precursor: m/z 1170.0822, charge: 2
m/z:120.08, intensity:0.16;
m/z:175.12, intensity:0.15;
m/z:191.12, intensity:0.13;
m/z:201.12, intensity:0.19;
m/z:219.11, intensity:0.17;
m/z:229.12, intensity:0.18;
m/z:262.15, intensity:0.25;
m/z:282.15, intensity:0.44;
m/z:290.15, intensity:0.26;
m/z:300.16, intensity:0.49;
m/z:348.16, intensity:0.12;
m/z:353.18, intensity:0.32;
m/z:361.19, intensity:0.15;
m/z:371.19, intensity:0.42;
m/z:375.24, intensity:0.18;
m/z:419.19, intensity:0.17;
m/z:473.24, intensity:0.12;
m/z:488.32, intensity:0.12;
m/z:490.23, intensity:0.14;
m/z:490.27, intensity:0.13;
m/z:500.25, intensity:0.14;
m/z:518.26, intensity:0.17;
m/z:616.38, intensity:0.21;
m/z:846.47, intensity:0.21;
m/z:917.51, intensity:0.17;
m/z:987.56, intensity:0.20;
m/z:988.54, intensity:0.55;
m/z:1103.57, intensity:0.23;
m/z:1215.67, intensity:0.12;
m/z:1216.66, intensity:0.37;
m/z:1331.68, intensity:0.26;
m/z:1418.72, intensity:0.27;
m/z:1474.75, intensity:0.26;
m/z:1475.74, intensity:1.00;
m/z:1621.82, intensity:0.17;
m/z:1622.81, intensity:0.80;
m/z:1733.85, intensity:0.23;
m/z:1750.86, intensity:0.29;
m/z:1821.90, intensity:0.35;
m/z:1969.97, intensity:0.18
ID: EVAAFAQFGSDLDAATQ(+0.98)QLLSR
Posterior probability: 0.95
Modified residues: deamidation on Q17 | Chemical formula: C102H159N27O36 | Mass error: +2.5 ppm | Share of listed intensity explained: 86% | Backbone bonds with an ion: 19 of 21 | Protein: ATP synthase F(1) complex subunit alpha, mitochondrial (ATP5F1A, P25705) | Neutral mass: 2338.150 Da
Fragment annotation:
imm(F): 120.08
y(1): 175.12
internal AF-CO: 191.12
a(2): 201.12
internal AF: 219.11
b(2): 229.12
y(2): 262.15
b(3)-H2O: 282.15
internal AAF: 290.15
b(3): 300.16
b(4)-H2O: 353.18
internal AAFA: 361.19
b(4): 371.19
y(3): 375.24
y(4): 488.32
a(5): 490.27
b(5)-H2O: 500.25
b(5): 518.26
y(5): 616.38
y(7): 846.47
y(8): 917.51
y(9): 988.54
y(10): 1103.57
y(11): 1216.66
y(12): 1331.68
y(13): 1418.72
y(14): 1475.74
y(15): 1622.81
y(16)-NH3: 1733.85
y(16): 1750.86
y(17): 1821.90

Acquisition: Taxon: Homo sapiens. Sample conditions: clinical group: histologically normal; time: fetal; material: heart; extract: basic reversed-phase peptide fractionation; method: basic reversed-phase fractionation, LTQ Orbitrap Elite; fraction: 10. Protein digestion was performed with trypsin. The peptide ions were fragmented by HCD.